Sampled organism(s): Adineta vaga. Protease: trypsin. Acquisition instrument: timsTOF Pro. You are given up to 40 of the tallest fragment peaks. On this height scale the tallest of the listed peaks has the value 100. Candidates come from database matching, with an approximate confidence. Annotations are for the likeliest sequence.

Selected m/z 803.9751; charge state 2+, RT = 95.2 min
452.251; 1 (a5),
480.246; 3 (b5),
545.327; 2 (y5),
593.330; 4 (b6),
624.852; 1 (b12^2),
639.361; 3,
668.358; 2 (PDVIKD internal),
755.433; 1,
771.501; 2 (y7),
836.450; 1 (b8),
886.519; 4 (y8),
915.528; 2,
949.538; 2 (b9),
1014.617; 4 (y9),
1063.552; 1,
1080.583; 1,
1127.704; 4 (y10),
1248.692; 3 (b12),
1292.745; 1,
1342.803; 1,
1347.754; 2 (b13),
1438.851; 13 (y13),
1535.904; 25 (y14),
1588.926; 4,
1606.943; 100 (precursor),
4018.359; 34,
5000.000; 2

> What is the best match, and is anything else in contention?
#1 APPDVIKDILEGVLK - secure, 99%

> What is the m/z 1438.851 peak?
For m/z 1438.851, the assignment is y13: the last 13 residues (PDVIKDILEGVLK), charge 1+.

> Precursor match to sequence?
The m/z calculates to 803.9744, so the error is +0.9 ppm.